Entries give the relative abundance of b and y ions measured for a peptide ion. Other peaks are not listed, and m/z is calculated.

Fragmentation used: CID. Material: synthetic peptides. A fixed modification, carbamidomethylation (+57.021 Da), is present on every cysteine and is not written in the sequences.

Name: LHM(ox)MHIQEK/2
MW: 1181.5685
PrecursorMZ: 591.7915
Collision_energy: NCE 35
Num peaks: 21
251.15 55 b2
259.15 4 y4++
265.12 3 b4++
276.16 15 y2
333.65 6 b5++
390.19 8 b6++
393.20 4 y6++
398.19 30 b3
404.21 17 y3
454.22 10 b7++
517.30 30 y4
518.74 44 b8++
529.23 47 b4
535.25 100 y8++
654.36 17 y5
666.29 13 b5
779.37 27 b6
785.40 36 y6
907.43 27 b7
932.43 94 y7
1036.47 28 b8

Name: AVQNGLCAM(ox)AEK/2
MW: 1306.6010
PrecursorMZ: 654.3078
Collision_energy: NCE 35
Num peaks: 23
276.16 3 y2
299.17 9 b3
347.19 10 y3
363.15 1 y6++
413.21 5 b4
448.20 1 y8++
470.24 4 b5
494.23 11 y4
505.23 1 y9++
565.27 20 y5
569.26 100 y10++
583.32 7 b6
618.79 3 y11++
725.30 51 y6
743.35 4 b7
814.39 4 b8
838.38 14 y7
895.40 25 y8
961.42 6 b9
1009.44 33 y9
1032.46 3 b10
1137.50 6 y10
1161.50 10 b11

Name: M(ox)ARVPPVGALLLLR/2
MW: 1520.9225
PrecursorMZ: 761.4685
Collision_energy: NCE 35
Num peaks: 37
219.08 1 b2
288.20 2 y2
375.18 11 b3
378.26 1 y7++
384.22 5 b7++
401.29 4 y3
412.73 3 b8++
448.24 16 b9++
474.25 9 b4
476.32 2 y9++
504.79 20 b10++
514.37 6 y4
524.85 29 y10++
561.33 18 b11++
571.30 4 b5
574.38 4 y11++
617.87 13 b12++
627.46 5 y5
652.43 7 y12++
668.35 3 b6
674.41 10 b13++
687.95 19 y13++
698.49 6 y6
755.51 4 y7
767.42 1 b7
824.44 4 b8
854.58 3 y8
895.48 11 b9
951.63 8 y9
1008.57 7 b10
1048.69 100 y10
1121.65 7 b11
1147.76 30 y11
1234.73 5 b12
1303.86 2 y12
1347.82 15 b13
1374.89 2 y13

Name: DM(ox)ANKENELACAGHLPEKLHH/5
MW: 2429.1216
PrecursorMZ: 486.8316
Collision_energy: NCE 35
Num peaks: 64
136.08 1 y3+++
147.07 1 y2++
156.08 8 y1
178.78 1 y4+++
203.61 1 y3++
254.14 1 y6+++
263.07 9 b2
267.66 2 y4++
293.14 1 y2
332.18 1 y5++
334.11 2 b3
337.52 2 y8+++
353.15 3 b6++
356.53 3 y9+++
380.21 2 y10+++
380.71 5 y6++
406.22 3 y3
410.17 4 b7++
433.55 20 y11+++
437.25 3 y7++
448.15 7 b4
474.69 100 b8++
494.93 8 y13+++
505.78 4 y8++
531.23 3 b9++
534.29 19 y9++
534.31 19 y4
557.58 3 b15+++
566.75 8 b10++
569.81 24 y10++
575.95 10 y15+++
576.24 10 b5
589.93 1 b16+++
618.97 3 y16+++
632.95 1 b17+++
646.77 1 b11++
649.82 30 y11++
661.67 3 y17+++
663.36 2 y5
675.64 1 b18+++
682.28 1 b12++
685.34 23 y12++
699.68 1 y18+++
705.29 3 b6
713.34 2 b19+++
723.36 1 y19+++
741.89 6 y13++
760.41 3 y6
772.37 1 y20+++
779.32 1 b14++
806.41 1 y14++
819.33 1 b7
835.87 1 b15++
863.43 1 y15++
873.49 1 y7
884.39 1 b16++
948.37 2 b8
1061.46 1 b9
1067.57 1 y9
1069.50 1 b19++
1084.54 1 y19++
1132.49 1 b10
1138.61 1 y10
1158.05 1 y20++

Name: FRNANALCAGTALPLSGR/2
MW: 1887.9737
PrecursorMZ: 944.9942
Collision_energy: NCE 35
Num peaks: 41
304.18 6 b2
319.17 2 y3
418.22 6 b3
432.26 4 y4
436.25 3 y9++
489.26 7 b4
529.31 42 y5
538.26 4 b10++
603.30 13 b5
608.33 15 y12++
624.30 18 b12++
642.39 20 y6
643.85 7 y13++
674.34 8 b6
713.43 20 y7
729.37 10 b14++
736.39 10 y15++
785.91 8 b15++
787.42 24 b7
793.41 10 y16++
814.48 20 y8
829.43 18 b16++
871.46 59 y17++
871.50 59 y9
947.45 3 b8
1018.49 12 b9
1075.51 10 b10
1102.57 50 y11
1176.56 9 b11
1215.65 33 y12
1247.59 24 b12
1286.69 28 y13
1360.68 100 b13
1400.73 26 y14
1457.73 4 b14
1471.77 18 y15
1570.82 6 b15
1585.81 27 y16
1657.85 3 b16
1714.87 15 b17
1741.91 3 y17

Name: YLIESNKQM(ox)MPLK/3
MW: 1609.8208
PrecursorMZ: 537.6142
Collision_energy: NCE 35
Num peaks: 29
260.20 1 y2
277.15 11 b2
318.17 1 y5++
357.25 1 y3
382.20 1 y6++
390.24 1 b3
424.73 1 b7++
446.24 1 y7++
488.29 1 y4
488.76 1 b8++
503.26 1 y8++
519.28 5 b4
546.78 5 y9++
606.31 1 b5
611.30 10 y10++
627.80 1 b10++
635.33 3 y5
667.84 100 y11++
676.32 1 b11++
720.36 1 b6
724.39 8 y12++
732.86 1 b12++
763.38 1 y6
848.45 1 b7
891.48 1 y7
976.51 1 b8
1005.52 1 y8
1092.55 1 y9
1254.59 1 b10

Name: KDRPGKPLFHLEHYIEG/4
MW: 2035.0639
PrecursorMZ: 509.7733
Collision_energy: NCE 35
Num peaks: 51
166.43 1 b4+++
185.44 1 b5+++
205.08 22 y2
228.14 1 b6+++
244.13 3 b2
249.15 4 b4++
260.49 1 b7+++
298.18 1 b8+++
309.65 1 y5++
318.17 6 y3
333.16 8 y8+++
341.70 5 b6++
347.21 1 b9+++
374.17 2 y6++
382.19 2 y9+++
390.23 2 b7++
392.89 15 b10+++
400.23 4 b3
430.59 27 b11+++
430.71 27 y7++
446.77 4 b8++
452.23 84 y11+++
481.23 19 y4
494.93 6 y12+++
497.28 6 b4
499.24 8 y8++
513.94 47 y13+++
546.29 2 y14+++
554.30 5 b5
572.77 7 y9++
598.32 4 y15+++
618.29 4 y5
629.32 4 y10++
636.66 29 y16+++
645.38 10 b11++
654.35 100 b16+++
677.84 7 y11++
682.40 5 b6
709.90 11 b12++
747.33 3 y6
770.40 48 y13++
778.43 33 b13++
779.45 41 b7
859.96 62 b14++
860.41 62 y7
892.54 1 b8
916.50 1 b15++
954.49 1 y16++
997.47 1 y8
1039.60 1 b9
1176.66 1 b10

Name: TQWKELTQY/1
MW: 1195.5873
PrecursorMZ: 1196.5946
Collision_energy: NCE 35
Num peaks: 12
411.19 1 y3
416.19 14 b3
524.27 1 y4
544.29 7 b4
653.31 2 y5
673.33 42 b5
781.41 23 y6
786.41 93 b6
887.46 53 b7
967.49 46 y7
1015.52 100 b8
1095.55 1 y8

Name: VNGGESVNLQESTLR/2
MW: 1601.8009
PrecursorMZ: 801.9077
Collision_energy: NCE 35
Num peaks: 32
271.14 1 b3
288.20 3 y2
389.25 7 y3
423.74 1 y7++
457.20 4 b5
476.28 20 y4
480.76 1 y8++
530.29 1 y9++
544.24 3 b6
573.81 2 y10++
605.33 26 y5
638.33 1 y11++
643.30 8 b7
666.84 4 y12++
695.35 17 y13++
733.38 46 y6
752.37 9 y14++
757.35 9 b8
846.47 25 y7
870.43 8 b9
960.51 100 y8
998.49 6 b10
1059.58 20 y9
1127.53 7 b11
1146.61 45 y10
1214.56 3 b12
1275.65 5 y11
1315.61 2 b13
1332.68 4 y12
1389.70 9 y13
1428.70 3 b14
1503.74 1 y14

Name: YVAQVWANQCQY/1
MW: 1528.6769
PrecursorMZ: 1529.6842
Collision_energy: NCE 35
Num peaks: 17
462.23 1 b4
470.17 5 y3
561.30 4 b5
598.23 5 y4
712.27 19 y5
747.38 18 b6
783.31 26 y6
818.42 31 b7
932.46 16 b8
969.39 100 y7
1060.52 47 b9
1068.46 20 y8
1196.52 15 y9
1220.55 32 b10
1267.55 30 y10
1348.61 50 b11
1366.62 2 y11

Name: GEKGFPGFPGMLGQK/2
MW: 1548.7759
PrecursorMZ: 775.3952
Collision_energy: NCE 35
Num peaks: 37
275.17 2 y2
315.17 4 b3
332.19 2 y3
337.17 1 b7++
365.70 4 y7++
372.19 8 b4
439.23 1 y8++
445.28 3 y4
459.23 1 b9++
467.74 1 y9++
516.27 4 y10++
519.26 37 b5
553.26 2 b11++
576.32 3 y5
589.80 3 y11++
609.80 5 b12++
616.31 8 b6
618.32 9 y12++
633.34 3 y6
638.31 4 b13++
673.33 7 b7
682.36 32 y13++
730.39 55 y7
746.88 25 y14++
820.40 15 b8
877.46 6 y8
917.45 3 b9
934.48 6 y9
974.47 10 b10
1031.53 100 y10
1105.51 4 b11
1178.60 9 y11
1218.60 4 b12
1235.62 18 y12
1275.62 2 b13
1363.72 7 y13
1403.68 7 b14

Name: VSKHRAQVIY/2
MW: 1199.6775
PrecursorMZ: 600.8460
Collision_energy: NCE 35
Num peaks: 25
182.08 1 y1
187.11 1 b2
295.17 2 y2
315.20 1 b3
340.20 1 b6++
375.22 1 y6++
394.23 1 y3
404.23 5 b7++
443.75 1 y7++
452.26 3 b4
453.77 20 b8++
507.80 7 y8++
510.31 100 b9++
522.29 1 y4
551.31 6 y9++
593.33 1 y5
608.36 1 b5
679.40 2 b6
749.43 5 y6
807.46 6 b7
886.49 18 y7
906.53 7 b8
1014.58 1 y8
1019.61 1 b9
1101.62 1 y9

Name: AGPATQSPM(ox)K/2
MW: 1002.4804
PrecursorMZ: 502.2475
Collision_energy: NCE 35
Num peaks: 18
147.11 1 y1
226.12 4 b3
294.15 1 y2
297.16 5 b4
354.17 1 y6++
391.20 10 y3
398.20 6 b5
438.22 100 y8++
478.23 15 y4
526.26 5 b6
606.29 11 y5
613.29 3 b7
707.34 16 y6
710.35 1 b8
778.38 4 y7
857.38 3 b9
875.43 2 y8
932.45 1 y9